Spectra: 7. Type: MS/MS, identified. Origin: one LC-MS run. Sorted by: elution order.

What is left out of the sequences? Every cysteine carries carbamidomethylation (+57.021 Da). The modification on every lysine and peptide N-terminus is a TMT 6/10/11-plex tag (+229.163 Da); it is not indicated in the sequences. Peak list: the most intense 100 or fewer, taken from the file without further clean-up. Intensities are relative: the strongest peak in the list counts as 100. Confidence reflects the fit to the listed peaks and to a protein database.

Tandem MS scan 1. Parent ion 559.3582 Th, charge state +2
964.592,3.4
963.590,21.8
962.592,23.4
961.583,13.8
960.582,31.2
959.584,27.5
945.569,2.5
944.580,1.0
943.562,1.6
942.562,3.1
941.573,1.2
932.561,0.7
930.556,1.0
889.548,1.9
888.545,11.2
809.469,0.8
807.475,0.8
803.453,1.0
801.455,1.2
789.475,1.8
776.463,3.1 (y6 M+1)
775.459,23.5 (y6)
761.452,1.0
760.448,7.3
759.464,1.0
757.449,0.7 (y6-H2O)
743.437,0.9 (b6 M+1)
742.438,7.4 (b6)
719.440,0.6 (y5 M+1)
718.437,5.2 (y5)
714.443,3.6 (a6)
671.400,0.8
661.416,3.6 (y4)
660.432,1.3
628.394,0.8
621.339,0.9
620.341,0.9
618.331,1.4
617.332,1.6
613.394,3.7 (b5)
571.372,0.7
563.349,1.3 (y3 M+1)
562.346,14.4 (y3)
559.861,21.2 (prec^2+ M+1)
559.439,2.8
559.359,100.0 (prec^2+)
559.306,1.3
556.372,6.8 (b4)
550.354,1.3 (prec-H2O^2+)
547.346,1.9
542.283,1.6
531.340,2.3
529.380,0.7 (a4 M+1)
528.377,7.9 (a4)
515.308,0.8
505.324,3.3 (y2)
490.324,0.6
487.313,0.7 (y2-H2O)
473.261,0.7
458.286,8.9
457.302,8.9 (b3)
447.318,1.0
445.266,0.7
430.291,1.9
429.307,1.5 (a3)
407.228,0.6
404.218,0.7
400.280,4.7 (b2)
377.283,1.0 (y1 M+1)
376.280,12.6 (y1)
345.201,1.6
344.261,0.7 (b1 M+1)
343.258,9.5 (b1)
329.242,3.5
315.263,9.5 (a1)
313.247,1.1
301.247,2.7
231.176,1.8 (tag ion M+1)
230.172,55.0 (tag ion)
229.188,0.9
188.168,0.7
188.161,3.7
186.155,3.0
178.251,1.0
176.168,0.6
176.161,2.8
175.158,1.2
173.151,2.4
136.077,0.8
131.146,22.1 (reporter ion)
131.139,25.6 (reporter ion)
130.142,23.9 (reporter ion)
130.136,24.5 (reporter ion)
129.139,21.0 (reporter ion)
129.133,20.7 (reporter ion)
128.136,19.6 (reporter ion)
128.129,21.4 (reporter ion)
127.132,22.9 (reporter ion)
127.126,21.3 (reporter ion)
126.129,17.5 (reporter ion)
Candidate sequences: {"LGGVGEK": "99%"}
Precursor error: +9.8 ppm

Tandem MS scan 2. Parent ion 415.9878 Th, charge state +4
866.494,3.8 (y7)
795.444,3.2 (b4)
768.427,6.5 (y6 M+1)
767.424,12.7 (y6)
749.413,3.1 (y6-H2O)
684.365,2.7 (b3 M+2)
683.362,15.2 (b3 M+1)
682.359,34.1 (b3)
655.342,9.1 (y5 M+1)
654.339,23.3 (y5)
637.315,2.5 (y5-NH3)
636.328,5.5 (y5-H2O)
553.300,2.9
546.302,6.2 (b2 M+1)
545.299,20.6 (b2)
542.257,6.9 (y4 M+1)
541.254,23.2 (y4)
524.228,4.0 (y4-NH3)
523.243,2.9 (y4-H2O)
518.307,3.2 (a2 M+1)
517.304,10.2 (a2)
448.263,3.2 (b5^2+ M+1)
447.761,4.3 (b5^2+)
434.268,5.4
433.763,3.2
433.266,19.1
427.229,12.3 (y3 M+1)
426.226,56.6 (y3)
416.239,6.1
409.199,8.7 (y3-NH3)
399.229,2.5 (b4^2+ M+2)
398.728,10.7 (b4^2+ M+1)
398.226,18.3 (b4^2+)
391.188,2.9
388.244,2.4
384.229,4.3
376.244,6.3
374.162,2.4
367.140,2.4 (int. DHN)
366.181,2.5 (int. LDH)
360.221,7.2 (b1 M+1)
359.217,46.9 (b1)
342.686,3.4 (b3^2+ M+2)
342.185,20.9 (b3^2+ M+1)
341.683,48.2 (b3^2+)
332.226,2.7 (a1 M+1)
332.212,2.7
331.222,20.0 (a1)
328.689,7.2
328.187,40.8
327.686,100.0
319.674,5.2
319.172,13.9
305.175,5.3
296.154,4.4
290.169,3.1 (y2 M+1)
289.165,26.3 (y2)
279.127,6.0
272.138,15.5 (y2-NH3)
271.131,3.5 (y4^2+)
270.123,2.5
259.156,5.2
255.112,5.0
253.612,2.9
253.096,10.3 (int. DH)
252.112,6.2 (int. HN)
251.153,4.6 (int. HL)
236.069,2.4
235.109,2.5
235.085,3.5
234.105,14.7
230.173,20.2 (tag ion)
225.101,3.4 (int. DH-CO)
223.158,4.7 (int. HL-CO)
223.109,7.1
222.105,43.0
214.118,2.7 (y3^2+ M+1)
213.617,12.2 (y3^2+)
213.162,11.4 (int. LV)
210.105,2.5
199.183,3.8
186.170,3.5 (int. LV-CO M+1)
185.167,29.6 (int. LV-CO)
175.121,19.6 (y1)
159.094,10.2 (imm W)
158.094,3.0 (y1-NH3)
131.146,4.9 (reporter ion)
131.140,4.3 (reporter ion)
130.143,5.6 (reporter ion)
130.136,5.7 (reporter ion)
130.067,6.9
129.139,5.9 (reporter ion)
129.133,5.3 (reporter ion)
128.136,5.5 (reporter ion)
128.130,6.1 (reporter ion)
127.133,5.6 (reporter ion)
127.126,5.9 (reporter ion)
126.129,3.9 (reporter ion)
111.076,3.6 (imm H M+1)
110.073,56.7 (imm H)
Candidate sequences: {"EWHLVILDHNR": "99%"}
Precursor error: +10.4 ppm

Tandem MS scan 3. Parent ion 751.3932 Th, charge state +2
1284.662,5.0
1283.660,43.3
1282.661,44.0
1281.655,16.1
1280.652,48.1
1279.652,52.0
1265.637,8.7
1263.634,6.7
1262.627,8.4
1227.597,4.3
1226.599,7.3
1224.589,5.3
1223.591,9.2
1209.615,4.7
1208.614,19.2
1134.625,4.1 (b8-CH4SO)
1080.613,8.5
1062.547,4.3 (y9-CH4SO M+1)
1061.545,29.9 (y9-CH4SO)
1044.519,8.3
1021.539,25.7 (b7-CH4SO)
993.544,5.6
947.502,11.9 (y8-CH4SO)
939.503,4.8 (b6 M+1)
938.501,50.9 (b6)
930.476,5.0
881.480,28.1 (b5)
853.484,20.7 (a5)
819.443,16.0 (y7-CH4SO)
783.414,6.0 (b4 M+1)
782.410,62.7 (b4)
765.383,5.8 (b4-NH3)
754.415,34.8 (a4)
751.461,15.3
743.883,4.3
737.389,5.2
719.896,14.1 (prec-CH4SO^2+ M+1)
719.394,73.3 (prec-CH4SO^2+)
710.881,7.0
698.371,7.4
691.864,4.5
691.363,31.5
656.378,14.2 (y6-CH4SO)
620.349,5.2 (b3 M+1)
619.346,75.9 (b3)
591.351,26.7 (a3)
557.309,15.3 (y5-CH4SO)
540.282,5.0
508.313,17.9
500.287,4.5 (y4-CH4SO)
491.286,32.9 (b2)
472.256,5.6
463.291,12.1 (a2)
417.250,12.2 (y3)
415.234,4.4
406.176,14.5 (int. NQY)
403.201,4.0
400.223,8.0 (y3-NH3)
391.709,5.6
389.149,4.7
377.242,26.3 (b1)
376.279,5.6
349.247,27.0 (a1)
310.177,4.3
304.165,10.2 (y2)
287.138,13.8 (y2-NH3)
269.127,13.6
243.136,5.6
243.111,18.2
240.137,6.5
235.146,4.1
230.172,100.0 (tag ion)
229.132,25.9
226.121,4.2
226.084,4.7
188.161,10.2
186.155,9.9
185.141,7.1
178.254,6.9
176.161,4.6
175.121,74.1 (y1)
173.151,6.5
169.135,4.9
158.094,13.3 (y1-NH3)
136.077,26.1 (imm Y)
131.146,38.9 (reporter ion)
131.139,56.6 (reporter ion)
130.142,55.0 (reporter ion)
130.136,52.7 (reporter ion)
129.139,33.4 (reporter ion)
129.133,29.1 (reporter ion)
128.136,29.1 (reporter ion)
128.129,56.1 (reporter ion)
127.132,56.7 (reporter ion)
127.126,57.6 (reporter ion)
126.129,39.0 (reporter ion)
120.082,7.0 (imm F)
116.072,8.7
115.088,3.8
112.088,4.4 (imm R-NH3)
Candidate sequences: {"FNQYVGM(ox)IER": "99%"}
Precursor error: +8.0 ppm

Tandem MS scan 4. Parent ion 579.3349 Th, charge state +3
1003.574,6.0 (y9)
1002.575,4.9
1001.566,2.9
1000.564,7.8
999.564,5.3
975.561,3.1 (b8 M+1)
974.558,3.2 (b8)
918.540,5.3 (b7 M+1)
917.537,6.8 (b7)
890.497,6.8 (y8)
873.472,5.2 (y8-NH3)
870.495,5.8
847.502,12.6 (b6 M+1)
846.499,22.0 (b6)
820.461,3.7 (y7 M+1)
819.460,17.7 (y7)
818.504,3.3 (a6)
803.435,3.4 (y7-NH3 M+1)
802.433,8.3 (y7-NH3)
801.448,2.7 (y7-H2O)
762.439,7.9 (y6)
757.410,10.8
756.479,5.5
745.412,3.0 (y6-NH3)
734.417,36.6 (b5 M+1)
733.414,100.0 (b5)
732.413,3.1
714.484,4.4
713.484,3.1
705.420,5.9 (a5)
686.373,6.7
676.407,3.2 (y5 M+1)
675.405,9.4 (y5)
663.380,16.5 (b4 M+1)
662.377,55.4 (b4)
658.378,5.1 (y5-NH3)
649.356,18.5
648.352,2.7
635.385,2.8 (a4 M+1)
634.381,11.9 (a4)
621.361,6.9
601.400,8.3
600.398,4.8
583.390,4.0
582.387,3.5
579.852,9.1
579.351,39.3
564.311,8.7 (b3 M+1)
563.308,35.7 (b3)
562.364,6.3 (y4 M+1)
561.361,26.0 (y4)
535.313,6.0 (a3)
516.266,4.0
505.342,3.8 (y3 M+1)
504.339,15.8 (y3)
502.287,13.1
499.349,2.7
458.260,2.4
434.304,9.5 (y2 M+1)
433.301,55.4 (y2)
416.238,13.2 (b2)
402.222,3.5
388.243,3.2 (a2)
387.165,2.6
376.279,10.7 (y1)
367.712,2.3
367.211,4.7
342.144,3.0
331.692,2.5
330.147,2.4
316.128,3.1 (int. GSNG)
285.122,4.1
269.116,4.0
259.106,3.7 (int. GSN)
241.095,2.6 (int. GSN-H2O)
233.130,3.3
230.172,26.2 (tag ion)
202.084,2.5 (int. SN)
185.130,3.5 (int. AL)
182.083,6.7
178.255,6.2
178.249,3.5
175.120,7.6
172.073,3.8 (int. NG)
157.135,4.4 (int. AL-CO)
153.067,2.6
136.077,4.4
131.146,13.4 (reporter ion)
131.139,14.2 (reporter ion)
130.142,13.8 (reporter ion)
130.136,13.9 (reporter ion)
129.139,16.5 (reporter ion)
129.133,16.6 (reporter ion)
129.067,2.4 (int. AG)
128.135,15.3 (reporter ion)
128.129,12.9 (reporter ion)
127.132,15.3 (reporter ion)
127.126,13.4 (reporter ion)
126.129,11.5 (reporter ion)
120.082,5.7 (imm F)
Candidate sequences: {"GEFVALAGSNGAGK": "99%"}
Precursor error: +9.1 ppm

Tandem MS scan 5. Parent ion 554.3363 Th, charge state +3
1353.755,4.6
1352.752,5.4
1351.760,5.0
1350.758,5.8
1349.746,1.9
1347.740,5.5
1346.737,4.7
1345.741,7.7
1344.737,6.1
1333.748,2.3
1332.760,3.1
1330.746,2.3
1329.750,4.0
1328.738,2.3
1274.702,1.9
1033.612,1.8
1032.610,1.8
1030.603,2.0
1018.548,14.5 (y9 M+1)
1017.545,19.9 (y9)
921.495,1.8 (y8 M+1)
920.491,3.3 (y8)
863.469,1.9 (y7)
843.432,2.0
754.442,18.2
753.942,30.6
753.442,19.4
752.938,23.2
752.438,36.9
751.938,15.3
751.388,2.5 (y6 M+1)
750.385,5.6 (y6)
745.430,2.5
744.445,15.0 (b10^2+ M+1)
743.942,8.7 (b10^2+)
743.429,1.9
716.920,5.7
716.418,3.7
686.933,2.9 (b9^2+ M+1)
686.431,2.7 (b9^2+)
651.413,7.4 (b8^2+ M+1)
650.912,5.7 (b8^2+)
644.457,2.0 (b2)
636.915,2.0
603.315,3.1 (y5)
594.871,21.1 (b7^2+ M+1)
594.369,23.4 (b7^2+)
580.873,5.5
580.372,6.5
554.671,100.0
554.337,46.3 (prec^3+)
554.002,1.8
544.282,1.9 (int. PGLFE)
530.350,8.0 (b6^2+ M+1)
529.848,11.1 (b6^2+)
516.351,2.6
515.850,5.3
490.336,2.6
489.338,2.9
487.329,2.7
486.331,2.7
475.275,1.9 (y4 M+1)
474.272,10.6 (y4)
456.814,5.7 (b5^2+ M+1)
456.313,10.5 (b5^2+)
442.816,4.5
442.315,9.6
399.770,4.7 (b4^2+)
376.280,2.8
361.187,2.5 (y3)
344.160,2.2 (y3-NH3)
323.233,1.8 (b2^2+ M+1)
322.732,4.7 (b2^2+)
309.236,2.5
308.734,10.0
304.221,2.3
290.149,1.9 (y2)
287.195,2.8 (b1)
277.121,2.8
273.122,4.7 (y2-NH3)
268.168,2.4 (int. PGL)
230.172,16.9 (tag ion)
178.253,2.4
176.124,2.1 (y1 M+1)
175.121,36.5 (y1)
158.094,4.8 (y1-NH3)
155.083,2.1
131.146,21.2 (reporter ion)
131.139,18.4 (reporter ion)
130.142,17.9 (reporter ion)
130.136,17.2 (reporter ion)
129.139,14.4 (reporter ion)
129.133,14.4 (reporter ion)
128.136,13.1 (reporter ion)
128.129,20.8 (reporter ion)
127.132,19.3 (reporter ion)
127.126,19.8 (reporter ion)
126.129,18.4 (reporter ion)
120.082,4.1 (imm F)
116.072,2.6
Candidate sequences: {"GKPGLFELADR": "99%"}
Precursor error: +9.4 ppm

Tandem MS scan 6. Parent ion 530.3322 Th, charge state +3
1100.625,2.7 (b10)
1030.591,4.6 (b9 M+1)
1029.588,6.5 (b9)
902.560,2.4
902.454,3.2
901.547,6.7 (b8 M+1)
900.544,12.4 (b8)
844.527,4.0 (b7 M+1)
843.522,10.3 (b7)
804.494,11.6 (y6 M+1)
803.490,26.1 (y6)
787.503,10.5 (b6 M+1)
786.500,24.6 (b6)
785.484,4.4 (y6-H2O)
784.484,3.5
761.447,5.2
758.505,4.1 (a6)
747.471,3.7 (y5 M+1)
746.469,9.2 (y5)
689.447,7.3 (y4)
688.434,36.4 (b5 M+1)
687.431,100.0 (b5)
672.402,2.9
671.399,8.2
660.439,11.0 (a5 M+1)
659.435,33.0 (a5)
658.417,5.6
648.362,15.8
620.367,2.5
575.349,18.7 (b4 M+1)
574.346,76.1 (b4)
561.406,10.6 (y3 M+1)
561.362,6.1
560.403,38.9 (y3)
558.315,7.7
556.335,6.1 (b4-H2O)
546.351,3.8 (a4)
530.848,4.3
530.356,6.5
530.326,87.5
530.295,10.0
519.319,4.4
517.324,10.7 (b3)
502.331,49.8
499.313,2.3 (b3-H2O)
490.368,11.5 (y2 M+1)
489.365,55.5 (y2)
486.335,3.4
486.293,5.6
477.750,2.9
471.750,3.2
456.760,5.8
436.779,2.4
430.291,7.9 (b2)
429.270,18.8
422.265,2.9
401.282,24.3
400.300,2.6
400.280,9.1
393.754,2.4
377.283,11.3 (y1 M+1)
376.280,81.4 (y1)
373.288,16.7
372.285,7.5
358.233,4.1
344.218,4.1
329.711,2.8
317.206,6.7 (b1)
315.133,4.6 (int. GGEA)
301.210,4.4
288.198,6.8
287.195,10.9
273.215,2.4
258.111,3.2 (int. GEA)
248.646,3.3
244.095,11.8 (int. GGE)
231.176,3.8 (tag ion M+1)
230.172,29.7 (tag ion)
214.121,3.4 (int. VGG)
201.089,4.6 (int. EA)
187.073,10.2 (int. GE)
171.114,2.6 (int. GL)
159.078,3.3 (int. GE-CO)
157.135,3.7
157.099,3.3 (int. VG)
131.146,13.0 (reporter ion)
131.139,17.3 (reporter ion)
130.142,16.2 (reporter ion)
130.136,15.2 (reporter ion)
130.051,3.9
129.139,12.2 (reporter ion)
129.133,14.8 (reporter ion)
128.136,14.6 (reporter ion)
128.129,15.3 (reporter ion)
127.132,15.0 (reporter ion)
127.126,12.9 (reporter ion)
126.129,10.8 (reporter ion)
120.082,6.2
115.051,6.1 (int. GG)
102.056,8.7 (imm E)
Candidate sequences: {"SLSGLVGGEALK": "99%"}
Precursor error: +9.2 ppm

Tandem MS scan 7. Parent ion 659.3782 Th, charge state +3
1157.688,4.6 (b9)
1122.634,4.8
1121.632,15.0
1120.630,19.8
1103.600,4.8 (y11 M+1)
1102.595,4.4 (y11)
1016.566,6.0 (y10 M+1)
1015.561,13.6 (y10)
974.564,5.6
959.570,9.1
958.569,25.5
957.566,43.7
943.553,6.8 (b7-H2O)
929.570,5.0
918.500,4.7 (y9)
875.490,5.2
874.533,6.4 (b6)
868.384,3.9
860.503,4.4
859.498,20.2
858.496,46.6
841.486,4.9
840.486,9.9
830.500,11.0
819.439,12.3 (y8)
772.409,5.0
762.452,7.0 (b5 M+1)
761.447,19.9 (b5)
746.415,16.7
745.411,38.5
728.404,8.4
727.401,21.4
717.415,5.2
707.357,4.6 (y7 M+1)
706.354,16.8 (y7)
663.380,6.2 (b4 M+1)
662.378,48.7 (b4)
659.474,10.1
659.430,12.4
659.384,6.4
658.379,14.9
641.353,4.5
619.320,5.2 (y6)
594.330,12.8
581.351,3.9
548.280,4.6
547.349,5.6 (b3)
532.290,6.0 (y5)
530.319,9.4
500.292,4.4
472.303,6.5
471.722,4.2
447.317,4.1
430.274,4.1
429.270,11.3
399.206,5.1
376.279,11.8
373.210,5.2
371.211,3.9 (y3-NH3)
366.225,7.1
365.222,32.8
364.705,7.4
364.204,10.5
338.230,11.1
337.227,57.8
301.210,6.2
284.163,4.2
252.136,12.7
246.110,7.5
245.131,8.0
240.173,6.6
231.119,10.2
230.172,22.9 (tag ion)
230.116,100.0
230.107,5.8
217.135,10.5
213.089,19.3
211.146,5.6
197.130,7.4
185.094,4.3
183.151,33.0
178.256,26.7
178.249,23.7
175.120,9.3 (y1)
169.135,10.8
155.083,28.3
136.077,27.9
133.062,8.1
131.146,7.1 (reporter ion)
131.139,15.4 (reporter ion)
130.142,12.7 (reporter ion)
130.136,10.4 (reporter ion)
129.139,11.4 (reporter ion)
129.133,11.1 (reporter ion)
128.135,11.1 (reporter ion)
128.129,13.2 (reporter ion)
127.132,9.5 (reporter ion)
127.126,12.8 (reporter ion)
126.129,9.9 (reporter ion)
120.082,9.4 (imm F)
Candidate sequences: {"FGLDVISPVLSSGSVNR": "99%"}
Precursor error: +9.4 ppm

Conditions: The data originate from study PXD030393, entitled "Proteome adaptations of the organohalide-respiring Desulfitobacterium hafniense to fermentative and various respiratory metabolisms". The sample was prepared from Desulfitobacterium hafniense DCB-2. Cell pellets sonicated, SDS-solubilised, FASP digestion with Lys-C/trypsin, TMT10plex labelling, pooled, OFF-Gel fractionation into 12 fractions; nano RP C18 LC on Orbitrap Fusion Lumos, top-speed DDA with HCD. Experimental condition: strain: DCB-2; material: cells; extract: OFF-Gel peptide fraction; fraction: 07. Protein digestion was performed with trypsin. Run on Orbitrap Fusion Lumos, fragmented with HCD.